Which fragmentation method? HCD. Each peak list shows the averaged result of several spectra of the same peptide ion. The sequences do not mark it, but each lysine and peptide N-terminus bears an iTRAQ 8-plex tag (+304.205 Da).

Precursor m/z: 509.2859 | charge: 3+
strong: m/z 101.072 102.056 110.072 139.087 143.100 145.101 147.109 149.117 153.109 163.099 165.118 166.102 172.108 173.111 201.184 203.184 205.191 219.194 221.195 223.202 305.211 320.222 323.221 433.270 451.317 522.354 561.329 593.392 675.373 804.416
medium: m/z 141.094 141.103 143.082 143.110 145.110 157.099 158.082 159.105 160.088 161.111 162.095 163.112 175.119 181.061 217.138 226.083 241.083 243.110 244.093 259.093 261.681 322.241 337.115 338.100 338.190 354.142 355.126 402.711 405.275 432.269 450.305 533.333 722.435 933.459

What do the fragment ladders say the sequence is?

With a charge of 3+, the precursor at m/z 509.2859 amounts to 1524.836 Da as a neutral molecule.

Start at 19.018 (water plus a proton) and follow the y series from the C-terminus:
y1 451.317: +432.299 = K(+304.21)
y2 522.354: +71.037 = A
y3 593.392: +71.038 = A
y4 722.435: +129.043 = E
Interval from the last y ion to the full peptide (MH+): 803.41 = a gap (residues unknown)

b series read N-terminus first; origin at a proton (1.007):
b1 433.270: +432.263 = Q with the terminal +304.21
b2 561.329: +128.059 = Q
b3 675.373: +114.044 = N
b4 804.416: +129.043 = E
b5 933.459: +129.043 = E
Delta mass, final b ion to full peptide (MH+ minus water): 574.37 = a gap (residues unknown)

We match the spectrum to QQNEEAAK, calculated mass 1524.836 Da.

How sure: 99%
Annotation: 101.072 imm. Q; 102.056 imm. E; 261.681 y2(2+); 305.211 intact tag; 405.275 a1; 433.270 b1; 451.317 y1; 522.354 y2; 533.333 a2; 561.329 b2; 593.392 y3; 675.373 b3; 722.435 y4; 804.416 b4; 933.459 b5